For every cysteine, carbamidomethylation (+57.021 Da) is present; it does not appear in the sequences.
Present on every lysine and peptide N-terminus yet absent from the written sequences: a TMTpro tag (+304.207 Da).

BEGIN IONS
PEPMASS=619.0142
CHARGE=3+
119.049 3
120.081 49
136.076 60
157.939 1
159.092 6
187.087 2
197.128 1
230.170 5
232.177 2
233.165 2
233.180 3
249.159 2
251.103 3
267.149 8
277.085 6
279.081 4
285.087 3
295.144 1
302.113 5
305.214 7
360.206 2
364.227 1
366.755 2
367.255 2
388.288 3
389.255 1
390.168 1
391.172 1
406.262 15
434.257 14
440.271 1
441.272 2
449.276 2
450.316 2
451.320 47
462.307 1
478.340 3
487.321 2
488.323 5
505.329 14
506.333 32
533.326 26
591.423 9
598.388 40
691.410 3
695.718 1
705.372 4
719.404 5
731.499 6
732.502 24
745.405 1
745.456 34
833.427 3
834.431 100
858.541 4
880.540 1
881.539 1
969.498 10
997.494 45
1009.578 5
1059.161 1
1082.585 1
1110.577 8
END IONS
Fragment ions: [(451.320, "y1+"), (598.388, "y2+"), (745.456, "y3+"), (858.541, "y4+"), (434.257, "b1+"), (533.326, "b2+"), (719.404, "b3+"), (834.431, "b4+"), (997.494, "b5+"), (1110.577, "b6+"), (406.262, "a1+"), (505.329, "a2+"), (691.410, "a3+"), (969.498, "a5+"), (1082.585, "a6+"), (267.149, "internal FF-CO"), (295.144, "internal FF"), (302.113, "internal WD"), (120.081, "F immonium"), (136.076, "Y immonium"), (159.092, "W immonium"), (305.214, "intact tag")]
Likeliest peptide: EVWDYIFFK [secure, 99%]
Mods: only the fixed ones | Molecular formula: C80[13C]14H133N13[15N]4O21 | Precursor mass error: -0.3 ppm | Explained intensity: 76% | Backbone bonds with an ion: 8 of 8 | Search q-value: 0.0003 | Taxon: Python bivittatus

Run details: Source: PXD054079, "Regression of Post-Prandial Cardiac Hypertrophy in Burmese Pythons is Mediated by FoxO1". Origin (species): Python bivittatus. Recorded for this sample: material: heart ventricle tissue; mixed: pooled feeding timepoints (TMT multiplex). Protease for the digest: trypsin. Recorded on Q Exactive HF-X. The peak lists were processed by MaxQuant, which moves fragments of known charge to their 1+ m/z.